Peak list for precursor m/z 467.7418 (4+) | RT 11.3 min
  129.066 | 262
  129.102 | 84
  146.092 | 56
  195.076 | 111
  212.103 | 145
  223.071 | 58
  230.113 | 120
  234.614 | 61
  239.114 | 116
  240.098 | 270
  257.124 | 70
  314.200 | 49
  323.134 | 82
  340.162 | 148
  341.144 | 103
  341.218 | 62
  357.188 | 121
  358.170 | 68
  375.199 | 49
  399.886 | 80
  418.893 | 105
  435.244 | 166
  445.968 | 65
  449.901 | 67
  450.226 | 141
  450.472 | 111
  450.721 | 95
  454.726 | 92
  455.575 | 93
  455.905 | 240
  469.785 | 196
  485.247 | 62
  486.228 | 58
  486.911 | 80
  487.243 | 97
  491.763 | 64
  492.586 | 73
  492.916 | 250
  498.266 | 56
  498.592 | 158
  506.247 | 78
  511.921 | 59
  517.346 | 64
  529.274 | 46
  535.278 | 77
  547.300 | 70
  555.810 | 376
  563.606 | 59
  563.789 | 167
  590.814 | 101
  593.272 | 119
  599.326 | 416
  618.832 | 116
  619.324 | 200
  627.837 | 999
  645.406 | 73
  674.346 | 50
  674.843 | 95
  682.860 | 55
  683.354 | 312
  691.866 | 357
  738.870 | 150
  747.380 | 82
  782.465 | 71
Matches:
* QQTQQGSGDRHQTRIK (99%)
Calculated monoisotopic mass: 1866.9409 Da; Precursor mass error: -1.5 ppm; Intensity explained: 57%; Source protein: Zinc finger protein chinmo-like isoform X1 (LOC113493138, A0A7E5VES0); Species: Trichoplusia ni; Order not fixed by the main ion series: G8-D9, T13-K16
Assigned peaks: 517.346 y4, 645.406 y5, 782.465 y6, 469.785 y7^2, 555.810 y9^2, 599.326 y10^2, 399.886 y10^3, 627.837 y11^2, 418.893 y11^3, 691.866 y12^2, 257.124 b2, 358.170 b3, 486.228 b4, 129.102 y1-H2O, 314.200 y5-H2O^2, 547.300 y9-NH3^2, 590.814 y10-NH3^2, 618.832 y11-H2O^2, 619.324 y11-NH3^2, 682.860 y12-H2O^2, 683.354 y12-NH3^2, 747.380 y13-NH3^2, 239.114 b2-H2O, 240.098 b2-NH3, 340.162 b3-H2O, 341.144 b3-NH3, 212.103 int(QT-H2O), 230.113 int(QT)

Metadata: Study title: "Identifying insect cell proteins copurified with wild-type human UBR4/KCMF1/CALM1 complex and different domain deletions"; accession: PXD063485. The specimen is from Trichoplusia ni. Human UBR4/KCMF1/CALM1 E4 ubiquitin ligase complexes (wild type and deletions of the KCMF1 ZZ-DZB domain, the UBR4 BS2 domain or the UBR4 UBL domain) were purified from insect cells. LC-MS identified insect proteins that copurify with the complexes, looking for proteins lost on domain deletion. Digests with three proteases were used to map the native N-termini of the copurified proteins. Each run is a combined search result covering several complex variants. Conditions of this sample: strain: High Five cells; material: purified recombinant human UBR4/KCMF1/CALM1 complex with copurified insect proteins; extract: HisTrap affinity and size-exclusion purification. Digestion protease: trypsin. The peptide ions were fragmented by HCD; the mass spectrometer was Orbitrap Exploris 480.